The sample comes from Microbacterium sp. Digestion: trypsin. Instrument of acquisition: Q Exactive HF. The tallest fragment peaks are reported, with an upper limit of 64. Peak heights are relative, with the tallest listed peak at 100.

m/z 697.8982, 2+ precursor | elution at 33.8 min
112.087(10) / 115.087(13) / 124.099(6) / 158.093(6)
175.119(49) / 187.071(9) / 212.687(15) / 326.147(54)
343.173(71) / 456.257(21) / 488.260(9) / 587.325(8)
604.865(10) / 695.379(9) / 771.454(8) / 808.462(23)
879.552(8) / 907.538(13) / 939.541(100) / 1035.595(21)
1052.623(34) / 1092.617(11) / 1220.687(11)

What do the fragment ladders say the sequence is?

The neutral mass calculated from the precursor m/z 697.8982 and charge 2+ is 1393.782 Da.

y series, read from the C-terminus, starting from water plus a proton (19.018):
y1 175.119: +156.101 = R
y? 488.260: +313.141 = residues left unassigned
y? 587.325: +99.065 = V
y? 771.454: +184.129 = tentatively A + L/I, order unknown
y? 939.541: +168.087 = tentatively A + P, order unknown
y? 1052.623: +113.082 = L/I
From the last y ion up to MH+: 342.17 = tentatively R + W, order unknown

The b series is read from the N-terminus and starts from a proton (1.007):
b? 187.071: +186.064 = tentatively W, or A + D, or E + G, order unknown
b? 343.173: +156.102 = R
b? 456.257: +113.084 = L/I
b? 695.379: +239.122 = residues left unassigned
b? 808.462: +113.083 = L/I
b? 907.538: +99.076 = V
b? 1035.595: +128.057 = Q
b? 1092.617: +57.022 = G
b? 1220.687: +128.070 = Q
End of the b ladder to MH+ - H2O: 156.09 = R

Across the two ladders, b 695.379 to the complement of y 771.454: 71.04 = A

Reading, N- to C-terminus: <186.064>RL<168.087>ALVQGQR (unresolved stretches are given as masses). Each L may be isoleucine.

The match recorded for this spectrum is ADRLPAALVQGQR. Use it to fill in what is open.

- AD: calculated 186.064, observed 186.064
- PA: calculated 168.090, observed 168.087
Its calculated mass is 1393.779 Da, and the precursor gives 1393.782.

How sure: 99%
Identified fragments: 175.119 y1; 488.260 y4; 587.325 y5; 771.454 y7; 939.541 y9; 1052.623 y10; 604.865 y11(2+); 187.071 b2; 343.173 b3; 456.257 b4; 695.379 b7; 808.462 b8; 907.538 b9; 1035.595 b10; 1092.617 b11; 1220.687 b12; 158.093 y1-NH3; 326.147 b3-NH3; 112.087 imm R-NH3